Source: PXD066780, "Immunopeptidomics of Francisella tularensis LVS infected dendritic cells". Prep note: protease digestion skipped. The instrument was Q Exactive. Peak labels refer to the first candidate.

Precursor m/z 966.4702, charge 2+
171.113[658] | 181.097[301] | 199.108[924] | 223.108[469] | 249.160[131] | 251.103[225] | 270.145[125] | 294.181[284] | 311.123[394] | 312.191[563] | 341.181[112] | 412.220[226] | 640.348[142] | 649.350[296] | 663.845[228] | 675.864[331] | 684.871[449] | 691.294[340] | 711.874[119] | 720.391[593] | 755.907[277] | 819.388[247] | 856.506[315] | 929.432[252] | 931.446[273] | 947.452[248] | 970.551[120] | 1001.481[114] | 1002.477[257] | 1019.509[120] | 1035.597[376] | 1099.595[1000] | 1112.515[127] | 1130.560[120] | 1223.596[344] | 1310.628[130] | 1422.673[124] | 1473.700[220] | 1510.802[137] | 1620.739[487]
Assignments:
| m/z | ion |
|---|---|
| 311.12 | y2+ +YE |
| 1001.48 | y8+ |
| 1620.74 | y13+ |
| 199.11 | b2+ +TP |
| 312.19 | b3+ +L |
| 931.45 | b8+ |
| 1002.48 | b9+ +A |
| 1130.56 | b10+ +K |
| 1112.52 | y9-H2O+ |
| 181.10 | b2-H2O+ |
| 294.18 | b3-H2O+ |
| 171.11 | a2+ |
| 691.29 | internal PTYEEA |
Match: TPLPTYEEAKQYLSYE - 90%
Modifications: none
Calculated mass: 1930.9200 Da
Mass error: +3.0 ppm
Explained intensity: 40%
Bond coverage: 6 of 15
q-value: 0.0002
Measured neutral mass: 1930.926 Da